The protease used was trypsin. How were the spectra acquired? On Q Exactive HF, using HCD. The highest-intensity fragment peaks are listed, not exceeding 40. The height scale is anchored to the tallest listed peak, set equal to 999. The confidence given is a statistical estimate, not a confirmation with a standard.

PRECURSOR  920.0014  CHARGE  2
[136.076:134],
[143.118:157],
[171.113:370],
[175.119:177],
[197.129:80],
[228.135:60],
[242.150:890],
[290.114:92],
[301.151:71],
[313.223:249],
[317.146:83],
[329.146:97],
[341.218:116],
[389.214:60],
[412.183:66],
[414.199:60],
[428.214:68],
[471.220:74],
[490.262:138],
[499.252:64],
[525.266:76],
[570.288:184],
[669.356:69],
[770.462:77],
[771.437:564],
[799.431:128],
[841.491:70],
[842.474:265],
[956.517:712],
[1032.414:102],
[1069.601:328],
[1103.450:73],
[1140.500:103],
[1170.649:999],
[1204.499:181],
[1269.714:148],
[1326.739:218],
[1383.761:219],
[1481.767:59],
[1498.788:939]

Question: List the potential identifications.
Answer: {"VAAVN[Deamidated]GGVTINAPALTVN[Deamidated]R": "confident"}

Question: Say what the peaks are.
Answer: 175.119 y1, 389.214 y3, 490.262 y4, 771.437 y7, 842.474 y8, 956.517 y9, 1069.601 y10, 1170.649 y11, 1269.714 y12, 1326.739 y13, 1383.761 y14, 1498.788 y15, 799.431 y16 2+, 171.113 b2, 242.150 b3, 341.218 b4, 570.288 b7, 669.356 b8, 1481.767 y15-NH3, 143.118 a2, 313.223 a4, 228.135 internal IN, 329.146 internal VN[Deamidated]GG

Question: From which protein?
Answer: Beta-ketothiolase BktB (bktB, Q0KBP1), residues 70 to 88.

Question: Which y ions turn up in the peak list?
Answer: y1, y3, y4, y7, y8, y9, y10, y11, y12, y13, y14, y15 and y16.